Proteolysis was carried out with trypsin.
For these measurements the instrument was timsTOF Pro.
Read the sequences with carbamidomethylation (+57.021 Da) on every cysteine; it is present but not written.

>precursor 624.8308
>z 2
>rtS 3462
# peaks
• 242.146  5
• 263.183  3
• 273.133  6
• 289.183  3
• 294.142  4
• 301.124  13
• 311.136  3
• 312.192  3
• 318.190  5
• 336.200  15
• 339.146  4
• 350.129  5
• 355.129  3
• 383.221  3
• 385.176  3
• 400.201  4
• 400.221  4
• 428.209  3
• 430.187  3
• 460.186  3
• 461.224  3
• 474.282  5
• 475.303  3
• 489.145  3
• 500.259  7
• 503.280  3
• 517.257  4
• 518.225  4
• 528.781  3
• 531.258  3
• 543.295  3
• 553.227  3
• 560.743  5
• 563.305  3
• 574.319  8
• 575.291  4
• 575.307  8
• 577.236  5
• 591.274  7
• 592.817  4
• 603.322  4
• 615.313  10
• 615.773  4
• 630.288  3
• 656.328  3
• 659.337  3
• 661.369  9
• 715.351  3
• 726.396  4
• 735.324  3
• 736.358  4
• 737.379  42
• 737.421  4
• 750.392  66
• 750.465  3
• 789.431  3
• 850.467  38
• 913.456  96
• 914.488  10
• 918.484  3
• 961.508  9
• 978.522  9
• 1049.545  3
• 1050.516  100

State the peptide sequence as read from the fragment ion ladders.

Charge 2+ and m/z 624.8308 put the neutral mass of the precursor at 1247.647 Da.

y ions in order from the C-terminus, measured from water plus a proton (19.018):
y 474.282: +455.264 = an unread stretch
y 603.322: +129.040 = E
y 750.392: +147.070 = F
y 913.456: +163.064 = Y
y 1050.516: +137.060 = H
MH+ - last y ion: 198.14 = possibly V + V

What the steps support is (198.14 Da)HYFE(455.264 Da); they leave the rest open.

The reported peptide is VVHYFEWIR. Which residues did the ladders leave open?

Gap 198.14 -> VV (198.137)
Gap 455.264 -> WIR (455.264)
Whole peptide: calculated 1247.645 Da, measured 1247.647.

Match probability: 99%
Explained peaks: 318.190 (b3-H2O), 336.200 (b3), 474.282 (y3), 575.291 (y8++), 577.236 (internal HYFE), 603.322 (y4), 750.392 (y5), 913.456 (y6), 1050.516 (y7)
Another precursor seems to contribute: SALQLYADQLK (2+, m/z 625.34): 400.221 (b4), 503.280 (y4), 574.319 (y5), 737.379 (y6), 850.467 (y7), 978.522 (y8)